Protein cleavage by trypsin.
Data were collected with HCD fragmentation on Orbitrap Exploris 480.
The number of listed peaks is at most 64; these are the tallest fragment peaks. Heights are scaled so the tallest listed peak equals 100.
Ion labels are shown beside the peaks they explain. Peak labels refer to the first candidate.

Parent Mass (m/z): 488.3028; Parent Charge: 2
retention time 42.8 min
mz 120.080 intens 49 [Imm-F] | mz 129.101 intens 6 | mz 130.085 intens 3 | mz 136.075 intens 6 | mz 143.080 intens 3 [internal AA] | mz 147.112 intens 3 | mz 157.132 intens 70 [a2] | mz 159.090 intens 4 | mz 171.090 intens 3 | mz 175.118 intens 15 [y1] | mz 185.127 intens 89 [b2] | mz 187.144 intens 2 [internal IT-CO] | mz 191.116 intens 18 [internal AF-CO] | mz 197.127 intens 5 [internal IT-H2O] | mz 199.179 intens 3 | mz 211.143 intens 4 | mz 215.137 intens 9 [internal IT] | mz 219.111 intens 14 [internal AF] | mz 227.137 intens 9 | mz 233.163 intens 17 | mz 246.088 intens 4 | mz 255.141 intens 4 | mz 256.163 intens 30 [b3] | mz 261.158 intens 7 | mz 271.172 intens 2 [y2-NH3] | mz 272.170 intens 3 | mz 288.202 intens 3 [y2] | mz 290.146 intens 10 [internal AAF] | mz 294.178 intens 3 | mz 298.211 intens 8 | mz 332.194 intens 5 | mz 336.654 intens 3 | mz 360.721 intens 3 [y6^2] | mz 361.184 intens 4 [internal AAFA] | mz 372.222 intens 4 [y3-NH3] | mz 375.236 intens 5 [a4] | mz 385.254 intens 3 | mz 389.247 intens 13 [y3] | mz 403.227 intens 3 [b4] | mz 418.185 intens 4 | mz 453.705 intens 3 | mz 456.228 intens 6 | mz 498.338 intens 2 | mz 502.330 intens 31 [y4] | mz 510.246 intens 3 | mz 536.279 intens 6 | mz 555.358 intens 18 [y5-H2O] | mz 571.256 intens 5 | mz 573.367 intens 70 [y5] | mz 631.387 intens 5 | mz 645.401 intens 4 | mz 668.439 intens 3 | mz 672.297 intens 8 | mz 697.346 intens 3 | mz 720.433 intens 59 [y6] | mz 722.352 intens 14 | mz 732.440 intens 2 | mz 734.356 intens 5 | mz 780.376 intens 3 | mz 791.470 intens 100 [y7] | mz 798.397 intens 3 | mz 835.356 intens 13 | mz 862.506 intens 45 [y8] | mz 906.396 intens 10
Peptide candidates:
  LAAFAITLR (0.99)
Monoisotopic mass: 974.5913 Da | Intensity explained: 77% | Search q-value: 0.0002 | Precursor neutral mass: 974.591 Da | Residues whose order the peaks leave open: none
Further peaks fit a co-eluting peptide: FLALLAYTDSHGR (3+, m/z 488.59): 261.158 -> b2, 332.194 -> b3, 456.228 -> y4, 571.256 -> y5, 672.297 -> y6, 835.356 -> y7, 906.396 -> y8